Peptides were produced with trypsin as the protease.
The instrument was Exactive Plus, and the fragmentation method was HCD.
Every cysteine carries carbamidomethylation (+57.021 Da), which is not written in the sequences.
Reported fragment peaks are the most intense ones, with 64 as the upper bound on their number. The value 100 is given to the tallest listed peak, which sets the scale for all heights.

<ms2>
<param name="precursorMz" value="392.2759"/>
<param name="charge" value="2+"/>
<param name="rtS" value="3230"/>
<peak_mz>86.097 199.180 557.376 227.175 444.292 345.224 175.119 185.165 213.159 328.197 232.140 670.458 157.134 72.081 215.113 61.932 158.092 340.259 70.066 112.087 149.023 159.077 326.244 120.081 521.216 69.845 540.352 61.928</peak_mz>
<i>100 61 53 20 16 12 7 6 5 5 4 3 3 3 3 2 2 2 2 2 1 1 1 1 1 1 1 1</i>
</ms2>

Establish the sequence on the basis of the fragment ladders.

The neutral mass calculated from the precursor m/z 392.2759 and charge 2+ is 782.537 Da.

y series, C-terminal end first, starting from the mass of water plus a proton (19.018):
y1 175.119: +156.101 = R
y2 232.140: +57.021 = G
y3 345.224: +113.084 = L/I
y4 444.292: +99.068 = V
y5 557.376: +113.084 = L/I
y6 670.458: +113.082 = L/I
What is left from the last y ion to MH+: 113.09 = L/I

Here is the b series, read from the N-terminus and starting from a proton (1.007):
b2 227.175: +226.168 = a gap consistent with L/I + L/I
b3 340.259: +113.084 = L/I

Match = LILVLGR, mass (calc.) = 782.538 Da. Telling L from I takes more than these masses.

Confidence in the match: confident
Fragment annotation:
175.119	y1 +R
232.140	y2 +G
345.224	y3 +L
444.292	y4 +V
557.376	y5 +L
670.458	y6 +I
227.175	b2 +LI
340.259	b3 +L
158.092	y1-17
215.113	y2-17
328.197	y3-17
540.352	y5-17
199.180	a2
185.165	int. LV-28
213.159	int. LV
326.244	int. ILV
72.081	imm(V)
86.097	imm(L/I)
112.087	imm(R-17)